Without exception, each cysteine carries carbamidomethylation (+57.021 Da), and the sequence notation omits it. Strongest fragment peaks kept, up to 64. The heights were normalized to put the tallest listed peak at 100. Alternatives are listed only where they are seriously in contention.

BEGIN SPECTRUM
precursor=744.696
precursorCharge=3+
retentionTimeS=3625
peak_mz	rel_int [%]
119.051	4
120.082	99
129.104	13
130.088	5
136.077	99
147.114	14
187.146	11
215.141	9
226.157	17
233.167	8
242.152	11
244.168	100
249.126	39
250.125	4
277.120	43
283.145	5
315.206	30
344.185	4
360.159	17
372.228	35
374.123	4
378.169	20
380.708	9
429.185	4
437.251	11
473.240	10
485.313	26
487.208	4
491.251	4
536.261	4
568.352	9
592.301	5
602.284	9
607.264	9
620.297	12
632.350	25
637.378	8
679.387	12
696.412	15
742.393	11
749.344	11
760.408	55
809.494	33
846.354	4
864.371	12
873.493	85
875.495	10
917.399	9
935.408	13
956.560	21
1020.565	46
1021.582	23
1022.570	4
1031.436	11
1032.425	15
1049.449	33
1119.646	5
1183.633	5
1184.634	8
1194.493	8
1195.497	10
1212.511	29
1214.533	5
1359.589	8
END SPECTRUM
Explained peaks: [(147.114, "y1"), (244.168, "y2"), (315.206, "y3"), (372.228, "y4"), (485.313, "y5"), (632.350, "y6"), (760.408, "y7"), (380.708, "y7++"), (873.493, "y8"), (437.251, "y8++"), (1020.565, "y9"), (1183.633, "y10"), (277.120, "b2"), (378.169, "b3"), (491.251, "b4"), (620.297, "b5"), (749.344, "b6"), (864.371, "b7"), (935.408, "b8"), (1049.449, "b9"), (1212.511, "b10"), (1359.589, "b11"), (129.104, "y1-H2O"), (130.088, "y1-NH3"), (226.157, "y2-H2O"), (568.352, "y6-CH4SO"), (696.412, "y7-CH4SO"), (809.494, "y8-CH4SO"), (956.560, "y9-CH4SO"), (360.159, "b3-H2O"), (473.240, "b4-H2O"), (602.284, "b5-H2O"), (846.354, "b7-H2O"), (917.399, "b8-H2O"), (1031.436, "b9-H2O"), (1032.425, "b9-NH3"), (1195.497, "b10-NH3"), (249.126, "a2"), (592.301, "a5"), (187.146, "int(TL-CO)"), (215.141, "int(TL)"), (242.152, "int(LQ)"), (344.185, "int(ETL)"), (374.123, "int(EED)"), (487.208, "int(LEED)"), (536.261, "int(FLQM(ox))"), (120.082, "immonium F"), (136.077, "immonium Y")]
Peptide call: FETLEEDANYFLQM(ox)IGAPK
Match confidence: 99%
Also possible: n/a
Chemical formula: C101H150N22O33S; Monoisotopic mass: 2231.0456 Da; Bonds covered: 17 of 18; Source protein: Carbohydrate sulfotransferase 9 (CHST9, Q7L1S5); Observed mass: 2231.066 Da; Residues the ladder does not order: F1-E2

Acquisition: Taxon: Homo sapiens. The proteins underwent trypsin digestion. Fragmentation used: HCD.